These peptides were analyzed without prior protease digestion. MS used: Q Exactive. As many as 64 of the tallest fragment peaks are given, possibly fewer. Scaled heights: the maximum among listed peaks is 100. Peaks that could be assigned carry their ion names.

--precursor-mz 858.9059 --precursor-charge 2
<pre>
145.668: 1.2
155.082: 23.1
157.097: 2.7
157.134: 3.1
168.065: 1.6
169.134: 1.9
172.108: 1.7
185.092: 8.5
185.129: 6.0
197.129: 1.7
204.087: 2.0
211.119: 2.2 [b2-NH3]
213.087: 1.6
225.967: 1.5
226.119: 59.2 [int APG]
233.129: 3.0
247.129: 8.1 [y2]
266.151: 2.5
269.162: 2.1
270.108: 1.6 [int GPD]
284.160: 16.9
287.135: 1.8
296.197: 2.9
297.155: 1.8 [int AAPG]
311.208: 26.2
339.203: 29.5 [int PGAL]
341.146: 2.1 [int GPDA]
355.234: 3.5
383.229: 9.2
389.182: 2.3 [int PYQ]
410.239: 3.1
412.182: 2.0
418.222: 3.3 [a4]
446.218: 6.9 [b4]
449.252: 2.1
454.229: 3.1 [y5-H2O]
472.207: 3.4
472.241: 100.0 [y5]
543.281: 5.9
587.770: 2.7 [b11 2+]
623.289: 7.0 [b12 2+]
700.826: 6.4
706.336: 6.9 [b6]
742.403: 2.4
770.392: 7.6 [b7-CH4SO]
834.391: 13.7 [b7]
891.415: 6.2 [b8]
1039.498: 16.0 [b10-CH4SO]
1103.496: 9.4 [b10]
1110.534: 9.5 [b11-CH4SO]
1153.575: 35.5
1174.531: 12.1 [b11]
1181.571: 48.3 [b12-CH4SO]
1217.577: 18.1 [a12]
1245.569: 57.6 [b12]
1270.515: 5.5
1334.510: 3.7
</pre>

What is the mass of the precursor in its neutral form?
Computed: 1715.797 Da. Method: (m/z − 1.00728) × 2.

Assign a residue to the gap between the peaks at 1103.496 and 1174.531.
The gap is 71.035, which matches alanine (A), residue mass 71.037.

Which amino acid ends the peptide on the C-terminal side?
It is aspartate (D).

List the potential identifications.
ARM(ox)APYQGPDAAPGALD
Reliability: confident
Lower-ranked matches: none

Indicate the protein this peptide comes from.
Alpha-actinin-4 (Actn4, P57780, Mus musculus), residues 882 to 898.